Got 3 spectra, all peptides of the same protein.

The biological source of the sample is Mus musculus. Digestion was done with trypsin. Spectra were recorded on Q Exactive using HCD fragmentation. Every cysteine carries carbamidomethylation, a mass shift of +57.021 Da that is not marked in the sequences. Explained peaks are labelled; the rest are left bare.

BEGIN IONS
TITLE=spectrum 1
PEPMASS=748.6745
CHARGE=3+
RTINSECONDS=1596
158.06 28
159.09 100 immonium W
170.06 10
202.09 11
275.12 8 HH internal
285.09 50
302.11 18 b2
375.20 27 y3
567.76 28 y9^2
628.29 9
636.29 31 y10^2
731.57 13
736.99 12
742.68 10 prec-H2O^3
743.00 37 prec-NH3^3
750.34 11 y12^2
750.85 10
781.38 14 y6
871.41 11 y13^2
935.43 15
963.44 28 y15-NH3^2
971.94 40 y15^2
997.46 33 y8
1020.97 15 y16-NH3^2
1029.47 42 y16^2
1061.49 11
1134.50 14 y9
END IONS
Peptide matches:
1. WDSNK[GG]IDHHTDKYDNNK [99%]

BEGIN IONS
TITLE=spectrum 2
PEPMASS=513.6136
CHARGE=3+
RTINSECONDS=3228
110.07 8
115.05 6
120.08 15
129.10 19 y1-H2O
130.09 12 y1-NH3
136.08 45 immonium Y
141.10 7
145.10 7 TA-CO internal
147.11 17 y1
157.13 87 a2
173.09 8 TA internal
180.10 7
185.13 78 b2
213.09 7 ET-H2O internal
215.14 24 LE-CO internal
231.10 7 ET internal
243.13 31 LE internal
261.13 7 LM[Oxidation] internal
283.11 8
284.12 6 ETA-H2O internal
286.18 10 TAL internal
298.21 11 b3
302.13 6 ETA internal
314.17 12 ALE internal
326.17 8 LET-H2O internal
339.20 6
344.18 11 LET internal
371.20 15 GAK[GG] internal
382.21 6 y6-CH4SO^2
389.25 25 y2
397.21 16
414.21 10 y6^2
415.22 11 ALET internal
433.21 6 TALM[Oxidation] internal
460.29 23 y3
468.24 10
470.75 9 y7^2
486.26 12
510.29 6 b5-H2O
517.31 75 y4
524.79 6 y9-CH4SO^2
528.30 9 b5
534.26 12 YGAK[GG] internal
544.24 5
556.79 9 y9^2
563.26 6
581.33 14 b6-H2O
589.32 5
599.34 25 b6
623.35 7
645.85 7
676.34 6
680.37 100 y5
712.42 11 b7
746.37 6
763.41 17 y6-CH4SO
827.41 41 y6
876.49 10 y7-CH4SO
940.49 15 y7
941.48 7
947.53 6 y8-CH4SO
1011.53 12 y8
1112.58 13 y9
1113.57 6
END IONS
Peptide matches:
1. LALETALM[Oxidation]YGAK[GG]K [99%]

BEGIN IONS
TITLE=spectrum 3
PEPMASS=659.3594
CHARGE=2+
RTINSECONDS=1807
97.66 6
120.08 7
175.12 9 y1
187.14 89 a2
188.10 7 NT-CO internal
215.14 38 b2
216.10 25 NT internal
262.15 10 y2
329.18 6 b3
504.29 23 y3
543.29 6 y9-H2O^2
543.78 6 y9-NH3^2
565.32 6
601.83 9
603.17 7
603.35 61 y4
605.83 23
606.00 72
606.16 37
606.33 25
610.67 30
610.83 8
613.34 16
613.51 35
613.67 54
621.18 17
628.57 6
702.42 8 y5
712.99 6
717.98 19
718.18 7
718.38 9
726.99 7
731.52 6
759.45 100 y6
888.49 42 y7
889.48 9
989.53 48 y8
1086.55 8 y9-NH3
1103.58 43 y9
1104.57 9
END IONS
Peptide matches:
1. TLNTEGVVK[GG]SR [99%]

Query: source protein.
Coagulation factor XIII A chain (F13a1, Q8BH61).

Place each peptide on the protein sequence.
WDSNKIDHHTDKYDNNK (58-74), LALETALMYGAKK (493-505), TLNTEGVVKSR (506-516).

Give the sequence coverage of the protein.
Residues covered: 41; residues in the protein: 732; coverage: 6%.